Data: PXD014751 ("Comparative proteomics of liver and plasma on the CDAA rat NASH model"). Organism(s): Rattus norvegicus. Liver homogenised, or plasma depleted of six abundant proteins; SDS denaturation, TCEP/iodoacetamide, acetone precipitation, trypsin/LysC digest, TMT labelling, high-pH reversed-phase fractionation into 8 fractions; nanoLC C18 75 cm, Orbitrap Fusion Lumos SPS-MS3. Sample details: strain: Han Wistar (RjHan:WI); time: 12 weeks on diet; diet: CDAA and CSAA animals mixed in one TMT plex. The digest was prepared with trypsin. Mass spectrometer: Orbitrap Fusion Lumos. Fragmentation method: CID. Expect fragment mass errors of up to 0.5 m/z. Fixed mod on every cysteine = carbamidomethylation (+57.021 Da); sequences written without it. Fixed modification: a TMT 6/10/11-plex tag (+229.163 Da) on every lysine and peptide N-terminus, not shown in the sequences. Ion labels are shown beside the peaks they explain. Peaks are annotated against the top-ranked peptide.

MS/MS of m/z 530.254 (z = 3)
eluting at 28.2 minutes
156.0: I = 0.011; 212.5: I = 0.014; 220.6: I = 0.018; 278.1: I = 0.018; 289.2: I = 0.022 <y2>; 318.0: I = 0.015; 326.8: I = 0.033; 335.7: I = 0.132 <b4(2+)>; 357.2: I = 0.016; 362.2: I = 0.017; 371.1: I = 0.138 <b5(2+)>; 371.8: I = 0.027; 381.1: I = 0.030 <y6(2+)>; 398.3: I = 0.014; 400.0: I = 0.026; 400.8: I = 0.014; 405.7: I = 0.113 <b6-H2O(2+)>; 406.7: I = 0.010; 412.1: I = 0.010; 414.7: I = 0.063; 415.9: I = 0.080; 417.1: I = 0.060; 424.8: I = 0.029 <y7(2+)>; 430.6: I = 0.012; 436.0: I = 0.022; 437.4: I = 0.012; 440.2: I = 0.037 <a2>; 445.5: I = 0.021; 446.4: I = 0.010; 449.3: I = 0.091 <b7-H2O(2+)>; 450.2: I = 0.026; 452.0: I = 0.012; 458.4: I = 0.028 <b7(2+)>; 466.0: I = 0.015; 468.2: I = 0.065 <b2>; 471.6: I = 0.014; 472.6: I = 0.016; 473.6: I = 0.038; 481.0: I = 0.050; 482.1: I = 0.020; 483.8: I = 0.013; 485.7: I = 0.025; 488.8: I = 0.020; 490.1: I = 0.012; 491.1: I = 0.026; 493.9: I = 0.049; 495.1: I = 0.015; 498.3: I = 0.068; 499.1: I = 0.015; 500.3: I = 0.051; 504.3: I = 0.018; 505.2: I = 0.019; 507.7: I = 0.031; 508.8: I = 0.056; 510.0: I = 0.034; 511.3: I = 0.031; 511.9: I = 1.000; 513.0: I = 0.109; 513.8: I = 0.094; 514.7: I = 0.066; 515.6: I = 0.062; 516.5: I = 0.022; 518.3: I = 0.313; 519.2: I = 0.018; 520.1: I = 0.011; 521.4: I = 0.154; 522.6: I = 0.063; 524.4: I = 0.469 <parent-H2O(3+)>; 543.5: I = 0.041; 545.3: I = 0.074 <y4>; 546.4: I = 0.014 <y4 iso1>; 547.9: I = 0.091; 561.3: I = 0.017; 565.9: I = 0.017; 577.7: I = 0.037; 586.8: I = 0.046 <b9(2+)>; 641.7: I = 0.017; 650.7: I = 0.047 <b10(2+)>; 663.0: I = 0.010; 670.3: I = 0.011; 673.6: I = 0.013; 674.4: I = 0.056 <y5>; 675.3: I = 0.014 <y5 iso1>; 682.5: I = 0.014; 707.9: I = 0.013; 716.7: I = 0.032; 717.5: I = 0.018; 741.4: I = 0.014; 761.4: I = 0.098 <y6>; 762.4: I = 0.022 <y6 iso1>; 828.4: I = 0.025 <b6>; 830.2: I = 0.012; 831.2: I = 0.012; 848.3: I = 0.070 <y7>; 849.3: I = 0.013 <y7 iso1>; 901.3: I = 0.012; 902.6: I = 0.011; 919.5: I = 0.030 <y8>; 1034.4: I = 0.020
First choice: THSDASSEQQNR, probability 99%
Calculated monoisotopic mass: 1587.7440 Da
Intensity explained: 32%
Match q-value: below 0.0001
Protein: Glucocorticoid receptor (Nr3c1, P06536)
Organism: Rattus norvegicus
Residues whose order the peaks leave open: T1-H2, S3-D4, N11-R12